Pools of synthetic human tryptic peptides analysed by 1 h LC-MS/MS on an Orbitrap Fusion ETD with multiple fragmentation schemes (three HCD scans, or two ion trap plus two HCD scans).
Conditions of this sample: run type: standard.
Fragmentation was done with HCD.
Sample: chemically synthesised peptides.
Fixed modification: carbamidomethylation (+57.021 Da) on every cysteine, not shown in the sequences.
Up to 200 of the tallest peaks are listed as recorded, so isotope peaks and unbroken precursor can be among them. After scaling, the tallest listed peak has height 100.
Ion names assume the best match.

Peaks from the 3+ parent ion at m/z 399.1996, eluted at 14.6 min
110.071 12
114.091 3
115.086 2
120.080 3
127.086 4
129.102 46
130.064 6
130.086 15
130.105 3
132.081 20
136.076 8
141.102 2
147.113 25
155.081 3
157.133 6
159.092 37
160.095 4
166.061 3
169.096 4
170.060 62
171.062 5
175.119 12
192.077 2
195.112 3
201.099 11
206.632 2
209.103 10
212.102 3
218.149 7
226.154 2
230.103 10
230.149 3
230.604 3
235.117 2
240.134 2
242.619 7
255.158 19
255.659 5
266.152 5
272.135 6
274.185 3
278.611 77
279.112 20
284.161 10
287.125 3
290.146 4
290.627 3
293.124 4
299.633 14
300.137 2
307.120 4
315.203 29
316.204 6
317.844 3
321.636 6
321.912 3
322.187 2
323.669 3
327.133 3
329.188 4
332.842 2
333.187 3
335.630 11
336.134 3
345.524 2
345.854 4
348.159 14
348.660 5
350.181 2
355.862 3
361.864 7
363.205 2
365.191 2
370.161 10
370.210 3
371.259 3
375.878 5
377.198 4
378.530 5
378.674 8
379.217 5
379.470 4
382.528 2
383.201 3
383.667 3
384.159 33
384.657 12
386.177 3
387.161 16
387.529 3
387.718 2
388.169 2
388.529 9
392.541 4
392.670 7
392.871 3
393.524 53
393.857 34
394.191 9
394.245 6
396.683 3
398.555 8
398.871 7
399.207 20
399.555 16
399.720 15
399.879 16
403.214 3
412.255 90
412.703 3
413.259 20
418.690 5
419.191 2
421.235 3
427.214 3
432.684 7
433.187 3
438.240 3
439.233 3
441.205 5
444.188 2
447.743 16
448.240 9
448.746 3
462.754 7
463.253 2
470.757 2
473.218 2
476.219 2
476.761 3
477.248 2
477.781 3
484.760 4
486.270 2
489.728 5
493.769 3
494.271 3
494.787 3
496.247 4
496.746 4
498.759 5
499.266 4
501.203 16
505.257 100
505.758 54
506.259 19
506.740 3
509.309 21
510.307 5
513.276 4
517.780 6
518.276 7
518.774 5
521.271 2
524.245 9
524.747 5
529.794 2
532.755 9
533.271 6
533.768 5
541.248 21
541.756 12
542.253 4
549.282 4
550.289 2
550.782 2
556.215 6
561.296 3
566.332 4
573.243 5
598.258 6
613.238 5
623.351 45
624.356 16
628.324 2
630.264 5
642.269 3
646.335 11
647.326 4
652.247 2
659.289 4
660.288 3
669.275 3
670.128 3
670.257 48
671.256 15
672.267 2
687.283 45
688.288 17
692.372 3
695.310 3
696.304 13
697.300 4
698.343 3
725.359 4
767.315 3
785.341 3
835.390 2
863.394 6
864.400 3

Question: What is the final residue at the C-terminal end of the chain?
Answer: K = lysine.

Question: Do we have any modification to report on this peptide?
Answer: No, none.

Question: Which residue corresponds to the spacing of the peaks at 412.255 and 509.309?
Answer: Observed difference: 97.054. Matching residue: proline (P). Residue mass: 97.053.

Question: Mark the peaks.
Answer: GP-28 internal = 127.086 | y1-18 = 129.102 | y1-17 = 130.086 | y1-18+i = 130.105 | PA-28 internal = 141.102 | y1 = 147.113 | GP internal = 155.081 | Imm-W = 159.092 | Imm-W+i = 160.095 | PA internal = 169.096 | PP internal = 195.112 | y4(2+) = 206.632 | GGP internal = 212.102 | y2 = 218.149 | y5(2+) = 255.158 | y5(2+)+i = 255.659 | PPA internal = 266.152 | DR internal = 272.135 | b4-17(2+) = 278.611 | b4-17(2+)+i = 279.112 | b4(2+) = 287.125 | b5-17(2+) = 307.120 | y3 = 315.203 | y3+i = 316.204 | b6-17(2+) = 335.630 | b6-17(2+)+i = 336.134 | PPPA internal = 363.205 | b7-18(2+) = 383.667 | b7-17(2+) = 384.159 | b7-17(2+)+i = 384.657 | RDGG internal = 386.177 | DRD internal = 387.161 | b7(2+) = 392.670 | precursor-17(3+) = 393.524 | precursor-17(3+)+i = 393.857 | precursor-17(3+)+2i = 394.191 | y4-18 = 394.245 | y4 = 412.255 | y4+i = 413.259 | b8-17(2+) = 432.684 | b8-17(2+)+i = 433.187 | y9-17(2+) = 439.233 | y9(2+) = 447.743 | y9(2+)+i = 448.240 | y9(2+)+2i = 448.746 | b9(2+) = 489.728 | y10-18(2+) = 496.247 | y10-18(2+)+i = 496.746 | y10(2+) = 505.257 | y10(2+)+i = 505.758 | y10(2+)+2i = 506.259 | y5 = 509.309 | y5+i = 510.307 | b4-17 = 556.215 | y6 = 566.332 | b4 = 573.243 | b5-17 = 613.238 | y7 = 623.351 | y7+i = 624.356 | b5 = 630.264 | a6 = 659.289 | a6+i = 660.288 | b6-18 = 669.275 | b6-17 = 670.257 | b6-17+i = 671.256 | b6 = 687.283 | b6+i = 688.288 | b7-17 = 767.315

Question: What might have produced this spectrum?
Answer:
  WDRDGGPPPAK (99%)

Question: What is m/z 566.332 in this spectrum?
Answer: At m/z 566.332: y6, corresponding to the last 6 residues (GPPPAK), charge 1+.